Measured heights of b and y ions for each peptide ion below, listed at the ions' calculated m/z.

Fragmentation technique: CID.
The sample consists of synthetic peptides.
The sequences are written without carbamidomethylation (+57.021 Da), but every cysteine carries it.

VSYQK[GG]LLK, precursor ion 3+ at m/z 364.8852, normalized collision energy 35
130.6021;50 "y2²⁺"
147.1128;130 "y1"
187.1077;180 "b2"
260.1969;180 "y2"
308.2130;350 "y4²⁺"
350.1711;40 "b3"
372.2423;130 "y5²⁺"
373.2809;100 "y3"
417.2294;50 "b6²⁺"
453.7740;999 "y6²⁺"
473.7715;30 "b7²⁺"
478.2296;50 "b4"
497.2900;659 "y7²⁺"
615.4188;180 "y4"
720.3675;10 "b5"
743.4774;30 "y5"
833.4516;20 "b6"

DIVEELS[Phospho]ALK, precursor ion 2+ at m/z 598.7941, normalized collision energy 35
229.1183;629 "b2"
260.1969;80 "y2"
328.1867;300 "b3"
331.2340;100 "y3"
370.6831;20 "y6²⁺"
457.2293;270 "b4"
484.7386;639 "y8²⁺"
498.2323;529 "y4"
586.2719;200 "b5"
611.3164;120 "y5"
699.3560;330 "b6"
740.3590;260 "y6"
866.3543;30 "b7"
869.4016;789 "y7"
937.3914;60 "b8"
968.4700;999 "y8"
1050.4755;310 "b9"

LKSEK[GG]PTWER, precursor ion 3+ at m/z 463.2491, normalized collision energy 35
175.1190;50 "y1"
242.1863;220 "b2"
304.1616;90 "y2"
329.2183;20 "b3"
344.6743;999 "y5²⁺"
350.7030;659 "b5²⁺"
399.2294;110 "b6²⁺"
449.7533;170 "b7²⁺"
490.2408;300 "y3"
530.2645;20 "y7²⁺"
542.7929;80 "b8²⁺"
573.7805;539 "y8²⁺"
591.2885;190 "y4"
607.3142;30 "b9²⁺"
637.8280;150 "y9²⁺"
688.3413;769 "y5"
700.3988;400 "b5"

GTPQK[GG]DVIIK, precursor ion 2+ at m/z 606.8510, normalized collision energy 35
260.1969;20 "y2"
373.2809;20 "y3"
472.3493;30 "y4"
527.8164;999 "y8²⁺"
533.7982;10 "b9²⁺"
587.3763;30 "y5"
741.3526;10 "b6"
829.5142;20 "y6"
840.4210;20 "b7"
953.5051;30 "b8"
957.5728;10 "y7"
1054.6255;20 "y8"
1066.5891;30 "b9"

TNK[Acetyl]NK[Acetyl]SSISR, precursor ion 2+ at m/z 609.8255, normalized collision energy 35
175.1190;40 "y1"
216.0979;70 "b2"
262.1510;430 "y2"
375.2350;410 "y3"
386.2034;270 "b3"
422.7116;10 "b7²⁺"
462.2671;599 "y4"
500.2463;160 "b4"
502.2802;999 "y8²⁺"
549.2991;749 "y5"
559.3016;190 "y9²⁺"
670.3519;370 "b5"
719.4046;360 "y6"
757.3839;130 "b6"
833.4476;709 "y7"
844.4159;130 "b7"
957.5000;170 "b8"
1003.5531;410 "y8"
1044.5320;110 "b9"